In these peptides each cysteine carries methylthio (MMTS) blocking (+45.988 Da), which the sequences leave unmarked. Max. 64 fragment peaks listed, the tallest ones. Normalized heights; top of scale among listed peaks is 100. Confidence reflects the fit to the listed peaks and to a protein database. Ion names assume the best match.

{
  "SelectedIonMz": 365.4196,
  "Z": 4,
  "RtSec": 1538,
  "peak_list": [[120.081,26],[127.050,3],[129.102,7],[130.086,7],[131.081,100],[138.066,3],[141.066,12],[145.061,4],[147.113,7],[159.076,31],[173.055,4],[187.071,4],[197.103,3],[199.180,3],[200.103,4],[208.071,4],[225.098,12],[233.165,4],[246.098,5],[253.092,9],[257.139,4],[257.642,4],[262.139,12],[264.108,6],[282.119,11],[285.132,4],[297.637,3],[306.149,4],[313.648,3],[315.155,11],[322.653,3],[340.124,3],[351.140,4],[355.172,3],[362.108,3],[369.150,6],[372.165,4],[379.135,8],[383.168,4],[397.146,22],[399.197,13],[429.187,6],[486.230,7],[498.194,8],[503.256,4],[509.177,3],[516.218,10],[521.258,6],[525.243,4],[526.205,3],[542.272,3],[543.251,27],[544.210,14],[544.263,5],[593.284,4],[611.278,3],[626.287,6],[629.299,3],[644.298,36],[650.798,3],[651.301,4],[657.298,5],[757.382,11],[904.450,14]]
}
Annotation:
ion	m/z
y1+ +K	147.113
y2+ +D	262.139
y3+ +H	399.197
y3++	200.103
y4+ +S	486.230
y5+ +G	543.251
y6+ +T	644.298
y6++	322.653
y7+ +I	757.382
y8+ +F	904.450
y9++ +H	521.258
y11++ +GS	593.284
y12++ +D	650.798
b2+ +SA	159.076
y1-H2O+	129.102
y1-NH3+	130.086
y5-H2O+	525.243
y6-H2O+	626.287
y6-H2O++	313.648
b2-H2O+	141.066
a2+	131.081
internal GS-H2O	127.050
internal GS	145.061
internal DG	173.055
internal AD	187.071
internal SH-CO	197.103
internal SH	225.098
internal HD	253.092
internal HF-CO	257.139
internal GSH-H2O	264.108
internal GSH	282.119
internal HF	285.132
internal SHD	340.124
internal SHF	372.165
internal TGSH	383.168
internal DGSH	397.146
internal GSHF	429.187
immonium F	120.081
y12++ isotope	651.301
Sequences that fit:
1) SADGSHFITGSHDK: 0.99
Modifications: none
Calculated monoisotopic mass: 1457.6535 Da
Explained intensity: 78%
Observed mass: 1457.649 Da

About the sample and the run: The sample analysed here came from Marchantia polymorpha. Protease used: trypsin. Instrument: Orbitrap Exploris 480, HCD.